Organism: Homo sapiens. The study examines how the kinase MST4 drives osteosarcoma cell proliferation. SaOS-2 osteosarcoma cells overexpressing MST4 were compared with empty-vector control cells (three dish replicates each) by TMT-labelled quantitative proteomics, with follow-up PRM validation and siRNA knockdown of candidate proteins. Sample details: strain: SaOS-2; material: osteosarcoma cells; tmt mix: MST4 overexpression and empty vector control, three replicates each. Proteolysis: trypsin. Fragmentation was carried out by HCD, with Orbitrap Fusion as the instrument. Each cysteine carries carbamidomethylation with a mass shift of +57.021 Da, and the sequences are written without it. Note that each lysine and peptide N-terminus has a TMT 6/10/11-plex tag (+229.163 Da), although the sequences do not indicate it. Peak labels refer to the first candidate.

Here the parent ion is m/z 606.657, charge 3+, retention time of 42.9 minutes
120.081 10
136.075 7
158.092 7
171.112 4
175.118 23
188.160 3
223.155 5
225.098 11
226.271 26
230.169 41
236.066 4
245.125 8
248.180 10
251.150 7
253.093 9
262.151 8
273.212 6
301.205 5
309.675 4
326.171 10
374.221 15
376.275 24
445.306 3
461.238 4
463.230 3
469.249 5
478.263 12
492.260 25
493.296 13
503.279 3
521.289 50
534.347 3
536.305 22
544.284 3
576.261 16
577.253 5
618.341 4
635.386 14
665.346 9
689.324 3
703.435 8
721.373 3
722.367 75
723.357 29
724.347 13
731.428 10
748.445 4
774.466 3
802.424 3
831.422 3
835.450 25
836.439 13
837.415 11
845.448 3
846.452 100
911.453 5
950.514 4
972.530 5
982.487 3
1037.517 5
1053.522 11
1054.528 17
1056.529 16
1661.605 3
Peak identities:
immonium F 120.081
LG internal 171.112
HL-CO internal 223.155
DH-CO internal 225.098
intact tag 230.169
HL internal 251.150
DH internal 253.093
PLD internal 326.171
b2 374.221
y1 376.275
PLDH internal 463.230
b7++ 492.260
a3 493.296
b3-H2O 503.279
b3 521.289
y2 536.305
b4 618.341
y3 665.346
a5 703.435
y4 722.367
b5 731.428
y5 835.450
b6 846.452
Peptide: GSFPLDHLGECK, very strong
Cleavages seen: 10 of 11 | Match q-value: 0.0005 | Source protein: Cytochrome c oxidase assembly protein COX19 (COX19, Q49B96) | Observed mass: 1816.949 Da